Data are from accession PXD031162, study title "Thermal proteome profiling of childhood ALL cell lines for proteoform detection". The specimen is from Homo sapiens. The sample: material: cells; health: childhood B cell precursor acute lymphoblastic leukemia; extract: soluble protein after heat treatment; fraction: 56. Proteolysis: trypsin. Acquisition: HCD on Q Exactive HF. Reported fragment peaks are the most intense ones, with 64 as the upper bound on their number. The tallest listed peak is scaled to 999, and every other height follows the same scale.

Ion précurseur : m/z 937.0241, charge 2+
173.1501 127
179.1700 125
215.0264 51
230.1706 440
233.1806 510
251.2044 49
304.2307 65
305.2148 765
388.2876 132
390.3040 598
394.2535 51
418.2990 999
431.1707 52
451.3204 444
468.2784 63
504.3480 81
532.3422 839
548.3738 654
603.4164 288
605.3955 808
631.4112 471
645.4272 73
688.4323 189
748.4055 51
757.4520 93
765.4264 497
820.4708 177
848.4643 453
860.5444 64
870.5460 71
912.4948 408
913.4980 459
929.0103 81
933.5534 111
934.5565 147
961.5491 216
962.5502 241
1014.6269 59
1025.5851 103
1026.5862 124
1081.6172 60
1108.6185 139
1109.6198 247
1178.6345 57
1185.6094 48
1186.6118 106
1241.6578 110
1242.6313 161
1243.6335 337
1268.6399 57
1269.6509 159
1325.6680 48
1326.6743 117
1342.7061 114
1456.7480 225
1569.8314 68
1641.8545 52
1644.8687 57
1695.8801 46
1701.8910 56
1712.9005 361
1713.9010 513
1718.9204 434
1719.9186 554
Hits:
- [TMTpro]-INVGC[Carbamidomethyl]IFC[Carbamidomethyl]GPK[TMTpro] | confident
Modified residues: a TMTpro tag on the N-terminus, carbamidomethylation on C5, carbamidomethylation on C8 and a TMTpro tag on K11 | Chemical formula: C71[13C]14H139N17[15N]4O21S2 | Intensity explained: 62% | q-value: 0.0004 | From protein: HBS1-like protein (HBS1L, Q9Y450) | Location: 562-572 | Taxon: Homo sapiens | Precursor neutral mass: 1872.034 Da | Order not shown by the fragments: none
Assigned peaks:
451.32 → y1
548.37 → y2
605.40 → y3
765.43 → y4
912.49 → y5
1025.59 → y6
1185.61 → y7
1242.63 → y8
418.30 → b1
532.34 → b2
631.41 → b3
688.43 → b4
848.46 → b5
961.55 → b6
1108.62 → b7
1268.64 → b8
1325.67 → b9
748.41 → y4-NH3
390.30 → a1
504.35 → a2
603.42 → a3
820.47 → a5
933.55 → a6
431.17 → int(NVGC[Carbamidomethyl])
305.21 → cleaved tag
913.50 → y5 13C
962.55 → b6 13C
1026.59 → y6 13C